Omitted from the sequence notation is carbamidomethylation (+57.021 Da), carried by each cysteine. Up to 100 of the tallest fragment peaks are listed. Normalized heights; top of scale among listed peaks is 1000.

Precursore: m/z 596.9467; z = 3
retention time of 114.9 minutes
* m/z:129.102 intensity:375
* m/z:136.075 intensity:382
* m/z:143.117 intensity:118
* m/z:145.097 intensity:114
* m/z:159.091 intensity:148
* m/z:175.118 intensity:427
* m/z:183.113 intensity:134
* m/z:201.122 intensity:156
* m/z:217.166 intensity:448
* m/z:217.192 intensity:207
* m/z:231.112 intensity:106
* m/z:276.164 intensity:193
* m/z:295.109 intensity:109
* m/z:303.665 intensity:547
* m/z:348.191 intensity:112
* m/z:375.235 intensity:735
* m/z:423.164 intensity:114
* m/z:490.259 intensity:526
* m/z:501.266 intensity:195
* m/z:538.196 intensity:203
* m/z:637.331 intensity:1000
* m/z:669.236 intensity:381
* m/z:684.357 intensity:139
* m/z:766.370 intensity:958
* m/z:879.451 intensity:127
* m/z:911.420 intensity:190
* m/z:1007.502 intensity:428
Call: M(+15.99)FQDMIGAIEFDVTR (prob. 0.99)
Chemical formula: C78H121N19O25S2
Cleavages seen: 12 of 14
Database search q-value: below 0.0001
Protein: Protein translocase subunit SecA (secA, Q8DSF0)
Observed mass: 1787.818 Da
Order not fixed by the main ion series: M1-F2, G7-A8
Fragment annotation: 175.118: y1, 183.113: int. VT-H2O, 201.122: int. VT, 231.112: b2-CH4SO, 276.164: y2, 295.109: b2, 375.235: y3, 423.164: b3, 490.259: y4, 538.196: b4, 637.331: y5, 669.236: b5, 766.370: y6, 879.451: y7, 1007.502: y9

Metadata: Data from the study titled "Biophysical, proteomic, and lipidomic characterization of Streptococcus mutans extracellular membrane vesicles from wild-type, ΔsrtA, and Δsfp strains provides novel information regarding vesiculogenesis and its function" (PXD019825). The sample was obtained from Streptococcus mutans serotype C. Digest: trypsin. Source instrument: Q Exactive HF.